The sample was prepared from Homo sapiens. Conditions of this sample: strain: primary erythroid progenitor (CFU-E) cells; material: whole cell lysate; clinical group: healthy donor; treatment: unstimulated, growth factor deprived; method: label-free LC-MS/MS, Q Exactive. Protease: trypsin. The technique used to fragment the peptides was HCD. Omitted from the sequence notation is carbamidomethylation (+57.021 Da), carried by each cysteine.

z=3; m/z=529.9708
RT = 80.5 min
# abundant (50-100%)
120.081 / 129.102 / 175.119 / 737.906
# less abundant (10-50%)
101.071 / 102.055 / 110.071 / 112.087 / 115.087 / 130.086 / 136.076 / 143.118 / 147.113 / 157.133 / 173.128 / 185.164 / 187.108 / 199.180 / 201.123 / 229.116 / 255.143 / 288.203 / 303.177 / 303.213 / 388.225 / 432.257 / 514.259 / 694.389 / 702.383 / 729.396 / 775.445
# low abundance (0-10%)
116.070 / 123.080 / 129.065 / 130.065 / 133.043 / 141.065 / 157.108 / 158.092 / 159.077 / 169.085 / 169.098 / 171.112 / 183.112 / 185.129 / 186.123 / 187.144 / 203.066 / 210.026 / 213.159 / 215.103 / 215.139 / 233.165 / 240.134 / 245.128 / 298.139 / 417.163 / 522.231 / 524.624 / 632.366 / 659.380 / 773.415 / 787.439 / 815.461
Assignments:
175.119 y1 +R
303.213 y2 +K
432.257 y3 +E
659.380 y5 +NI
773.415 y6 +N
694.389 y11(2+)
737.906 y12(2+) +S
201.123 b2 +IS
702.383 b6
157.108 y1-H2O
158.092 y1-NH3
729.396 y12-NH3(2+)
183.112 b2-H2O
173.128 a2
102.055 imm(E)
112.087 imm(R-NH3)
120.081 imm(F)
First choice: ISTRPFLNNIEKR [firm]
PTMs: none
Error: +0.8 ppm
Cleavages seen: 8 of 12
Species: Homo sapiens
Residues the ladder does not order: T3-F6, N9-I10